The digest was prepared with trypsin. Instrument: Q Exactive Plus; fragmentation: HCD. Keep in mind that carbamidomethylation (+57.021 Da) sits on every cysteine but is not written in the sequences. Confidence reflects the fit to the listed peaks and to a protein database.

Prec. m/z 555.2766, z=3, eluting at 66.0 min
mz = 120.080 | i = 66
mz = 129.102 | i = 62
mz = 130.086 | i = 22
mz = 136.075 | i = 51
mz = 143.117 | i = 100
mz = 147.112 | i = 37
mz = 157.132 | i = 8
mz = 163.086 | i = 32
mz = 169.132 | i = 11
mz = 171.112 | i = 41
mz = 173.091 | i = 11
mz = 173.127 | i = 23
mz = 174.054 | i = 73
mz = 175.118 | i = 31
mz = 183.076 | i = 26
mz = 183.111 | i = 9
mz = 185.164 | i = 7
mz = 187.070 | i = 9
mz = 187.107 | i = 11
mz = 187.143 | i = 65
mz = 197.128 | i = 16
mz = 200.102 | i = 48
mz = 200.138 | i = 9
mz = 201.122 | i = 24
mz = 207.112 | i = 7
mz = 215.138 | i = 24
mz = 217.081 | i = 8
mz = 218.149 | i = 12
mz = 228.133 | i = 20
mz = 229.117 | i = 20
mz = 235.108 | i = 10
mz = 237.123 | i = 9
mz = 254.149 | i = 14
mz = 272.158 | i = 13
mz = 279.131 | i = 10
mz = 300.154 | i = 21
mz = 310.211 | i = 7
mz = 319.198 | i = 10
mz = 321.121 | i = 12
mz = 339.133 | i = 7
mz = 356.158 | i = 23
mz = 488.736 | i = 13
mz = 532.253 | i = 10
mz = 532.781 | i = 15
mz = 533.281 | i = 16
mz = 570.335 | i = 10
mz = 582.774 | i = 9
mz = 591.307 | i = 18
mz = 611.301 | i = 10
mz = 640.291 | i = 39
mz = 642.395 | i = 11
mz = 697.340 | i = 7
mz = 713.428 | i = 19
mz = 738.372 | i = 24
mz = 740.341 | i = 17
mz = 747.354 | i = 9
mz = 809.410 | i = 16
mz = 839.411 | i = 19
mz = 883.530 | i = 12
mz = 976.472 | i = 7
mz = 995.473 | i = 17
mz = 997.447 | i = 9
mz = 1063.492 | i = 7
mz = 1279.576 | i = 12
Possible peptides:
- GITIN[+0.9840]TSHVEYETAK	almost certain
Chemical formula: C72H114N18O27 | Share of listed intensity explained: 41% | Bond coverage: 12 of 14 | Order not fixed by the main ion series: G1-I2, Y11-E12
Labelled peaks:
147.112,y1+
218.149,y2+
319.198,y3+
611.301,y5+
740.341,y6+
839.411,y7+
976.472,y8+
488.736,y8++
1063.492,y9+
532.253,y9++
582.774,y10++
1279.576,y11+
640.291,y11++
747.354,y13++
171.112,b2+
272.158,b3+
129.102,y1-H2O+
130.086,y1-NH3+
200.138,y2-H2O+
201.122,y2-NH3+
254.149,b3-H2O+
143.117,a2+
136.075,Imm-Y